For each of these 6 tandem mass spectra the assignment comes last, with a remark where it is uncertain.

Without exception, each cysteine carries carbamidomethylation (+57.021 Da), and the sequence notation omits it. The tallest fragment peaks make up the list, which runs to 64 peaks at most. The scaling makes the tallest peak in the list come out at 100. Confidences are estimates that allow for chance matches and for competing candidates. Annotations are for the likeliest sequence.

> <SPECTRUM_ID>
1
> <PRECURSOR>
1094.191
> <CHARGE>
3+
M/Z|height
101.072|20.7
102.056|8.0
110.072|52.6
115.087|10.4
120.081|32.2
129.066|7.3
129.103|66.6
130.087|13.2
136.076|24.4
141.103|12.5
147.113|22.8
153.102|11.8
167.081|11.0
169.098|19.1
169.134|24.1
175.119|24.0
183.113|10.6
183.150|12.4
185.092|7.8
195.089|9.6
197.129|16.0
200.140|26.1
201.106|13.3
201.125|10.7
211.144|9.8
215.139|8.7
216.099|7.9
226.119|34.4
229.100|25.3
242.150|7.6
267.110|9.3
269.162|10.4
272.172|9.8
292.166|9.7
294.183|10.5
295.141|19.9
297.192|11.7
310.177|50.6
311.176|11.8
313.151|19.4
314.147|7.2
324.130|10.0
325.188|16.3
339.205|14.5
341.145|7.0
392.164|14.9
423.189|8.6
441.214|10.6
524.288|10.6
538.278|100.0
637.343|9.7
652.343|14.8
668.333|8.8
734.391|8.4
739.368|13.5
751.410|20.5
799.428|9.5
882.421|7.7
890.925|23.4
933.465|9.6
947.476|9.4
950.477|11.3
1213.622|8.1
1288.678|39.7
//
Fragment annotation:
101.072 imm Q
102.056 imm E
110.072 imm H
129.103 y1-H2O+
130.087 y1-NH3+
136.076 imm Y
147.113 y1+
183.113 b2-NH3+
200.140 b2+
269.162 b3-H3PO4+
292.166 y2-H2O+
310.177 y2+
314.147 int(GQQ)
324.130 int(EHG)
325.188 int(QVP)
339.205 int(IPQ)
392.164 int(PMY)
441.214 y3+
524.288 int(PQIGQ)
538.278 y4+
637.343 y5+
652.343 int(PQIGQQ)
799.428 b8-H3PO4+
890.925 b17-H3PO4++
933.465 y8-NH3+
947.476 b18-H3PO4++
950.477 y8+
1288.678 y11+
Call: KAS(ph)TTSQLSVDLEDEHGIPQIGQQVPMYK picked at isotope +1, unlikely or KASTTS(ph)QLSVDLEDEHGIPQIGQQVPMYK picked at isotope +1, unlikely or KASTT(ph)SQLSVDLEDEHGIPQIGQQVPMYK picked at isotope +1, unlikely or KAST(ph)TSQLSVDLEDEHGIPQIGQQVPMYK picked at isotope +1, unlikely

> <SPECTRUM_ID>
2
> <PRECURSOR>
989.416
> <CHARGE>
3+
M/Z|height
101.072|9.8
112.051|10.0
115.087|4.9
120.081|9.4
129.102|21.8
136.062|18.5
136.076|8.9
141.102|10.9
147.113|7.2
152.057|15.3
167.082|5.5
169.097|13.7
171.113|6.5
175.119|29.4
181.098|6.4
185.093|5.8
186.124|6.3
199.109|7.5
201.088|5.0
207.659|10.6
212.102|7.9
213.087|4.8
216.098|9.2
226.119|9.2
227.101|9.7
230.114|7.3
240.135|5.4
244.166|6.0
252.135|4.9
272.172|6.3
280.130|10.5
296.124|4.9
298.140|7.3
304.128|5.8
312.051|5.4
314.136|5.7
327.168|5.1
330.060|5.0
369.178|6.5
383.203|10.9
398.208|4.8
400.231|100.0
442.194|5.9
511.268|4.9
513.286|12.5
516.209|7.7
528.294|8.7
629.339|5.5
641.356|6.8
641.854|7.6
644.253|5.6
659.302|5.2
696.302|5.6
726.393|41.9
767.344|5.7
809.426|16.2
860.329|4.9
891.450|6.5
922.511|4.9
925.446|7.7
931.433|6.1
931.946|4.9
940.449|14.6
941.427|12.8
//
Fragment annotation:
101.072 a1+
120.081 imm F
136.076 imm Y
141.102 int(AP-CO)
169.097 int(AP)
171.113 int(PT-CO)
175.119 y1+
181.098 int(PT-H2O)
199.109 int(PT)
212.102 b2-H2O+
213.087 b2-NH3+
216.098 int(SQ)
226.119 int(QP)
227.101 int(PE)
230.114 b2+
280.130 int(APE-H2O)
296.124 int(PES-H2O)
298.140 int(APE)
314.136 int(PES)
327.168 int(PTQ)
383.203 y4-NH3+
400.231 y4+
442.194 int(PESQ)
511.268 y5-NH3+
528.294 y5+
629.339 y6+
644.253 int(PESQSD)
696.302 b6-H2O+
726.393 y7+
767.344 b7-H2O+
809.426 y8-H3PO4+
922.511 y9-H3PO4+
Call: QTSSFYAPESQSDTDADDLT(ph)PTQPGAR picked at isotope +1, probable

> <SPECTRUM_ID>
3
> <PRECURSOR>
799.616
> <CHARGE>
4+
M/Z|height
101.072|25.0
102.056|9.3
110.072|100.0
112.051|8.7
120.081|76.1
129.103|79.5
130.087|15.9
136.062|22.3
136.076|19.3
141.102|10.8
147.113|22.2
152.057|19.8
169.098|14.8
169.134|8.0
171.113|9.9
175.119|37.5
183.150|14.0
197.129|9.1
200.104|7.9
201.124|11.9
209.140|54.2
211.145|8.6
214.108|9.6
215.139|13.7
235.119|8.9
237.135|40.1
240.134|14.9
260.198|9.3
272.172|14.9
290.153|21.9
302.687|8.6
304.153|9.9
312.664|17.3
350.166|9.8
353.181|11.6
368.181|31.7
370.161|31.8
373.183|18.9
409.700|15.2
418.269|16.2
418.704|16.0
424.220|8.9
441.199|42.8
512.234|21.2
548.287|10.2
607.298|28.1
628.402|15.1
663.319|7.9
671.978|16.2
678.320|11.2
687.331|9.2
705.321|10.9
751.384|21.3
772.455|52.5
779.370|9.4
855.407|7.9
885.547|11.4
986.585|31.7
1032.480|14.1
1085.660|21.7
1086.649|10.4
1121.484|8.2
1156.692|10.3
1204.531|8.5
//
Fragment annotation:
101.072 imm Q
102.056 imm E
110.072 imm H
120.081 imm F
129.103 y1-H2O+
130.087 y1-NH3+
136.076 imm Y
147.113 y1+
201.124 y4-NH3++
260.198 y2+
304.153 b5++
368.181 b6++
373.183 b3+
409.700 b7-H2O++
418.269 y4+
418.704 b7++
607.298 b5+
628.402 y6+
663.319 b12-H3PO4++
1121.484 b20++
Call: SREPHQTYGS(ph)LSTFHGTGAFGTS(ph)PISALK picked at isotope +1, unlikely or SREPHQTYGSLS(ph)TFHGTGAFGTS(ph)PISALK picked at isotope +1, unlikely or SREPHQT(ph)YGSLSTFHGTGAFGTS(ph)PISALK picked at isotope +1, unlikely or SREPHQTYGS(ph)LSTFHGTGAFGT(ph)SPISALK picked at isotope +1, unlikely

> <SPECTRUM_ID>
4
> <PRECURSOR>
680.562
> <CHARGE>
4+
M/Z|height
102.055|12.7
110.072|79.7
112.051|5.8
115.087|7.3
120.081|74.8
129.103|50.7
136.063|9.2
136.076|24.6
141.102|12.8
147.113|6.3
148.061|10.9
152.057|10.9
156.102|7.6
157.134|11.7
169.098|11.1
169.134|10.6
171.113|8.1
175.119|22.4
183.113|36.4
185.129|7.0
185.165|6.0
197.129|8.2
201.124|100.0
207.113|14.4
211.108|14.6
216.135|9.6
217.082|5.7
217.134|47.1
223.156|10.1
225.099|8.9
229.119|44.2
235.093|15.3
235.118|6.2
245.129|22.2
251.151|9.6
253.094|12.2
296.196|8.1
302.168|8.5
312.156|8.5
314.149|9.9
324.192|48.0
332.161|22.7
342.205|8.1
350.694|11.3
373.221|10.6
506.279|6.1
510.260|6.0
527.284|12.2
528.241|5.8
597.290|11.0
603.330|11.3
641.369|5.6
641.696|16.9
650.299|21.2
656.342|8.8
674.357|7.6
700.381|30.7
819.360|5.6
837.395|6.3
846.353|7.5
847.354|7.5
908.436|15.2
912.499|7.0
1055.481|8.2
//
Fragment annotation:
102.055 a1+
110.072 imm H
120.081 imm F
141.102 int(AP-CO)
148.061 y1+
157.134 int(LA-CO)
169.098 int(AP)
169.134 int(PV-CO)
185.129 int(LA)
197.129 int(PV)
201.124 a2+
211.108 b2-H2O+
216.135 int(SK)
217.082 y2-H2O+
217.134 int(PF-CO)
225.099 int(SH)
229.119 b2+
235.093 y2+
245.129 int(PF)
312.156 int(PVD)
324.192 b3-H2O+
342.205 b3+
510.260 y4+
527.284 int(PVDSK)
597.290 y5+
674.357 int(PVDSKF)
908.436 y8+
1055.481 y19-H3PO4++
Call: EVLAPFS(ph)MSHTNGRTTPVDSKFSE picked at isotope +2, unlikely or EVLAPFSMSHTNGRTT(ph)PVDSKFSE picked at isotope +2, unlikely or EVLAPFSMS(ph)HTNGRTTPVDSKFSE picked at isotope +2, unlikely or EVLAPFSMSHT(ph)NGRTTPVDSKFSE picked at isotope +2, unlikely

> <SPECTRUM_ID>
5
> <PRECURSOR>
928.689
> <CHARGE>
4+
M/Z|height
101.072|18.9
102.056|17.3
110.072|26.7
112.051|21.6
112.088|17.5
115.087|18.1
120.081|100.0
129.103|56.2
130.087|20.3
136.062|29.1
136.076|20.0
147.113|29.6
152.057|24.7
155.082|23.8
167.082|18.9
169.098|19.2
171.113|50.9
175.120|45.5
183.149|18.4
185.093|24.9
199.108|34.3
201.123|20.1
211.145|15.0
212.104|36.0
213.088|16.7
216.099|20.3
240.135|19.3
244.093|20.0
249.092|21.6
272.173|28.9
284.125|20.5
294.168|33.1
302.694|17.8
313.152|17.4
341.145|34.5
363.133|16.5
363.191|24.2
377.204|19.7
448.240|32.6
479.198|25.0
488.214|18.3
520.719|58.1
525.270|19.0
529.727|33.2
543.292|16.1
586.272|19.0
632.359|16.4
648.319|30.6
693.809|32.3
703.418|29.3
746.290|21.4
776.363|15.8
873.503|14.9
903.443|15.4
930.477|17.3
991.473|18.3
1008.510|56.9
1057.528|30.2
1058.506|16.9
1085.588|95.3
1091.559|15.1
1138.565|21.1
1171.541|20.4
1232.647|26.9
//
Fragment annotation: no assignments
Call: no peptide assigned

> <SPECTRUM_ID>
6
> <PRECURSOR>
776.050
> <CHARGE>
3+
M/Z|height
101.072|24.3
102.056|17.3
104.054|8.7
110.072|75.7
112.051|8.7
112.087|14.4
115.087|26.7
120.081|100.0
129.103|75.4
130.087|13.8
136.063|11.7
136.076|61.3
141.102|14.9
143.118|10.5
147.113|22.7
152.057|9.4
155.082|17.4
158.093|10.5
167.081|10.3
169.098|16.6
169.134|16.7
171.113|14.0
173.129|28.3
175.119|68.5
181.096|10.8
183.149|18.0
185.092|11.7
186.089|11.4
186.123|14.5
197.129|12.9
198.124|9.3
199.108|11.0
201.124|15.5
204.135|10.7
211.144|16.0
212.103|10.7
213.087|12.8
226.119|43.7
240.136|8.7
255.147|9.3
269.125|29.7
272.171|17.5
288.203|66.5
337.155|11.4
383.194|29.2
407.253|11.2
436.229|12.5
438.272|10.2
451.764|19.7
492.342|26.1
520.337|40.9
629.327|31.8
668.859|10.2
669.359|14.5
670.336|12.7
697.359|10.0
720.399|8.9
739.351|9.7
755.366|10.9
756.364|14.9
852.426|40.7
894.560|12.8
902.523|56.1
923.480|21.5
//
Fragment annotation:
101.072 imm Q
102.056 imm E
110.072 imm H
112.087 imm R-NH3
120.081 imm F
158.093 y1-NH3+
175.119 y1+
288.203 y2+
383.194 int(PGLD)
407.253 b3+
451.764 b8++
492.342 a4+
520.337 b4+
629.327 y5+
755.366 y7-H3PO4+
756.364 y7-H3PO4+ iso1
852.426 y8-H3PO4+
902.523 b8+
Call: RIHIPGLDPQFTPGS(ph)PEDIR picked at isotope +1, probable

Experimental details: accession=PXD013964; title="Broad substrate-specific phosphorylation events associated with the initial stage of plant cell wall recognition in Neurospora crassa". The specimen is from Neurospora crassa. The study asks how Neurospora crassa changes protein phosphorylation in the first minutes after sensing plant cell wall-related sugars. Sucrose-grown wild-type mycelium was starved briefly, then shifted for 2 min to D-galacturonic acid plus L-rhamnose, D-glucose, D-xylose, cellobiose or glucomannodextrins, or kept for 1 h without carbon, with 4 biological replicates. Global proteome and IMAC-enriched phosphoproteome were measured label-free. The proteins underwent trypsin digestion. Instrument used: Q Exactive.